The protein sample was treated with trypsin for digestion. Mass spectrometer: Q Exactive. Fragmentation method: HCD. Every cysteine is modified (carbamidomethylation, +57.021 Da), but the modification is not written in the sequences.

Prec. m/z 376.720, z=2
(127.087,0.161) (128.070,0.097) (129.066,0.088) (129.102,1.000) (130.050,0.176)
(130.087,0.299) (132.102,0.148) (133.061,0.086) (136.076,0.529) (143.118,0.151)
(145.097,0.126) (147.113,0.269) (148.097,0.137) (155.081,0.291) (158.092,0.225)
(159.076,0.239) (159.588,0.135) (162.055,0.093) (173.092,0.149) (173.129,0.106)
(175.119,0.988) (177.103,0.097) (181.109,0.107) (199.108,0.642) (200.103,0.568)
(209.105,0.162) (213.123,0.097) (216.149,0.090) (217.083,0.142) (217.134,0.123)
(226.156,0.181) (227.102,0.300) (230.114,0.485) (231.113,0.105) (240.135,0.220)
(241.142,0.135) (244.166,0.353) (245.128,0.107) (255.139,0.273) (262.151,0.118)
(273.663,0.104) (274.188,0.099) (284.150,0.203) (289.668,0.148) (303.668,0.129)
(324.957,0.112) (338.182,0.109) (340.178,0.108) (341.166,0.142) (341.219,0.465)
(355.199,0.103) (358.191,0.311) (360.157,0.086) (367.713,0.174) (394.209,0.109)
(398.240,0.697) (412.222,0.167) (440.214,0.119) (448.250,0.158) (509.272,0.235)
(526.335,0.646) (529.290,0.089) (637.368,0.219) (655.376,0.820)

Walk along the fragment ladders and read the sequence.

Converting the precursor at m/z 376.720 (2+) to neutral mass gives 751.425 Da.

Beginning at water plus a proton (19.018), read the y ions from the C-terminus:
y1 147.113: +128.095 = K
y2 244.166: +97.053 = P
y3 341.219: +97.053 = P
y4 398.240: +57.021 = G
y5 526.335: +128.095 = K
y6 655.376: +129.041 = E
Delta mass, final y ion to intact peptide (MH+): 97.06 = P

b series, N-terminal residue first, counted from a proton (1.007):
b2 227.102: +226.095 = a gap, perhaps E + P
b3 355.199: +128.097 = K
b4 412.222: +57.023 = G
b5 509.272: +97.050 = P
Gap between the last b ion and the whole peptide (MH+, less water): 225.15 = a gap, perhaps K + P

With a calculated mass of 751.423 Da, PEKGPPK is the matched peptide.

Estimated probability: 99%
Assigned peaks:
129.102: y_1-H2O
130.087: y_1-NH3
147.113: y_1
199.108: a_2
226.156: y_2-H2O
227.102: b_2
244.166: y_2
255.139: b_5^2
303.668: b_6^2
341.219: y_3
355.199: b_3
367.713: precursor-H2O^2
394.209: b_4-H2O
398.240: y_4
412.222: b_4
509.272: b_5
526.335: y_5
637.368: y_6-H2O
655.376: y_6